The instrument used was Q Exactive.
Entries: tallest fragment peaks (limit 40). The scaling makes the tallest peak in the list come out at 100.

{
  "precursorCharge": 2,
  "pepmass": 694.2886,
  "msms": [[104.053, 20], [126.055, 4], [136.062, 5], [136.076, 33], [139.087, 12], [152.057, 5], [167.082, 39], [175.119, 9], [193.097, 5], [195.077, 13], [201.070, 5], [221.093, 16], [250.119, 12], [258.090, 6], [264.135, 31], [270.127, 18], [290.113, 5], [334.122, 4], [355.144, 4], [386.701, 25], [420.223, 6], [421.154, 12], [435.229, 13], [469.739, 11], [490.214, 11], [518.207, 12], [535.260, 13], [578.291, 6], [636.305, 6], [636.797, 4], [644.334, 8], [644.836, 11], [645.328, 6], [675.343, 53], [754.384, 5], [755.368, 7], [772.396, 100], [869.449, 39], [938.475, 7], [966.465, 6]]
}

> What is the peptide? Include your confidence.
- YGMS[Phospho]PPPSATGSR - high

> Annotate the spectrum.
- 175.12: y1+
- 420.22: y4+
- 578.29: y6+
- 675.34: y7+
- 772.40: y8+
- 386.70: y8++
- 869.45: y9+
- 435.23: y9++
- 221.09: b2+
- 754.38: y8-H2O+
- 755.37: y8-NH3+
- 938.48: y10-H3PO4+
- 469.74: y10-H3PO4++
- 535.26: y11-H3PO4++
- 334.12: b3-H2O+
- 421.15: b4-H3PO4+
- 518.21: b5-H3PO4+
- 193.10: a2+
- 104.05: immonium M
- 136.08: immonium Y

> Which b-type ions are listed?
b2.

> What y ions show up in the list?
y1, y4, y6, y7, y8 and y9.

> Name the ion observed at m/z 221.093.
The peak at m/z 221.093 is b2+: the first 2 residues (YG), charge 1+.

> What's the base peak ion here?
Ion: y8+. m/z: 772.396. Corresponds to the last 8 residues (PPSATGSR), charge 1+.